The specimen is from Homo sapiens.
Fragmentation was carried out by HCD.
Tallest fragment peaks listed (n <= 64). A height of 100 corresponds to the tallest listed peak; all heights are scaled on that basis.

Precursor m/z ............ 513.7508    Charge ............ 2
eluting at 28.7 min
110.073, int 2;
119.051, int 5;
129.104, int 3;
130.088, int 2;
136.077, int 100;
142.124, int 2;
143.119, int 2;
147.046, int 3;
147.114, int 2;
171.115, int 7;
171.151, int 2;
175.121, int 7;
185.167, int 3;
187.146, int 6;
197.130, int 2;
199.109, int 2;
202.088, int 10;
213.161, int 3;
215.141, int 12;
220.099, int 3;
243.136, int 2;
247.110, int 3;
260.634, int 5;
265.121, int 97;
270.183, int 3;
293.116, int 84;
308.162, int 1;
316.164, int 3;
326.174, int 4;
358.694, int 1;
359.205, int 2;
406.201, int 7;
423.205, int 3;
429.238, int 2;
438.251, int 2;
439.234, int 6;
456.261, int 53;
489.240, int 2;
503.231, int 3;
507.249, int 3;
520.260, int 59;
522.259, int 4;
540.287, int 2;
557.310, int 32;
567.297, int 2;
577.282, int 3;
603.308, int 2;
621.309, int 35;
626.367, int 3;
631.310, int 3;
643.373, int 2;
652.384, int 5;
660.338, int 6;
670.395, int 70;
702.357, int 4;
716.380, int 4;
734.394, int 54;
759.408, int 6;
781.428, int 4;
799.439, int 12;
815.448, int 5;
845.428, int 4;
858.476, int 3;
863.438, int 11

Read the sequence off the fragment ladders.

Precursor (2+) at m/z 513.7508: neutral mass 1025.487 Da.

Series: y; read from: C-terminus; start: water plus a proton (19.018):
y1 175.121: +156.103 = R
y3 423.205: +248.084 = possibly M(+15.99) + T
y4 520.260: +97.055 = P
y5 621.309: +101.049 = T
y6 734.394: +113.085 = L/I
y7 863.438: +129.044 = E
From: last y ion; to: whole peptide (MH+); difference: 163.06 = Y

b ladder, starting at 1.007 for a proton, read from the N-terminus:
b2 293.116: +292.109 = possibly E + Y
b3 406.201: +113.085 = L/I
b4 507.249: +101.048 = T

That gives YELTP{248.084}R; these steps do not settle the rest. Mass does not tell L from I, so L stands for either.

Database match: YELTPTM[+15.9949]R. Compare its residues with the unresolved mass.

TM[+15.9949] accounts for the 248.084 gap (calc. 248.083).
Whole peptide: calculated 1025.485 Da, measured 1025.487.

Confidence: confident
Peak annotations: {"175.121": "y_1", "423.205": "y_3", "520.260": "y_4", "260.634": "y_4++", "621.309": "y_5", "734.394": "y_6", "863.438": "y_7", "293.116": "b_2", "406.201": "b_3", "507.249": "b_4", "359.205": "y_3-CH4SO", "456.261": "y_4-CH4SO", "503.231": "y_4-NH3", "557.310": "y_5-CH4SO", "670.395": "y_6-CH4SO", "716.380": "y_6-H2O", "358.694": "y_6-H2O++", "799.439": "y_7-CH4SO", "845.428": "y_7-H2O", "489.240": "b_4-H2O", "265.121": "a_2", "171.115": "TP-CO internal", "187.146": "LT-CO internal", "197.130": "LT-H2O internal", "199.109": "TP internal", "215.141": "LT internal", "243.136": "EL internal", "136.077": "Y immonium"}